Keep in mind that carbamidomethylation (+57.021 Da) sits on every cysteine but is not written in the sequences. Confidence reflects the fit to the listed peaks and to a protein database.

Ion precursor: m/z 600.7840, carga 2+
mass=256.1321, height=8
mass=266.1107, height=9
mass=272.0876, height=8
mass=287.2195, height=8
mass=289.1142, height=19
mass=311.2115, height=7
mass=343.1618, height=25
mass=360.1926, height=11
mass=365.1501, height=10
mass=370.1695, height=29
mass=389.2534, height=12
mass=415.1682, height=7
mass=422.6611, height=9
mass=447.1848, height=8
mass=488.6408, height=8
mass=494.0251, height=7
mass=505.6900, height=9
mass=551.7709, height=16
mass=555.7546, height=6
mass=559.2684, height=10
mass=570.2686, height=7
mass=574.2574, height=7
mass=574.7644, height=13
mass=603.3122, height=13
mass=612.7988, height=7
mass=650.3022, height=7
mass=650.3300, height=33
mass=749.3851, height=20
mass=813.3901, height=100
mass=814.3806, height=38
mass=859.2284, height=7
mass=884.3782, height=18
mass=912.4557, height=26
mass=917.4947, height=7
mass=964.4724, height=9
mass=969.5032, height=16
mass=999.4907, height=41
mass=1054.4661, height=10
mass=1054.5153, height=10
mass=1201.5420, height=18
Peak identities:
- 389.2534: y3 +TLR
- 650.3300: y5 +M(ox)N
- 813.3901: y6 +Y
- 912.4557: y7 +V
- 999.4907: y8 +S
- 289.1142: b3 +SNS
- 272.0876: b3-NH3
- 370.1695: b4-H2O
Suggested sequence: SNSVYM(ox)NTLR - 99%
Modifications: oxidation on M6
Explained intensity: 42%
Backbone bonds with an ion: 5 of 9
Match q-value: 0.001
Protein: TonB-dependent receptor (CCNA_01859, A0A0H3C8C8)
Protein positions: 299-308
Observed mass: 1199.553 Da
Specificity: one end was not made by the enzyme
Order not fixed by the main ion series: S1-N2, M6-N7, T8-R10

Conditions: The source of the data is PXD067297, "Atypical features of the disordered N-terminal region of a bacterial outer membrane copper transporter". Sample from Caulobacter vibrioides NA1000. Recorded for this sample: strain: NA1000; medium: PYE. Protease used: trypsin. Acquisition was done on timsTOF Pro.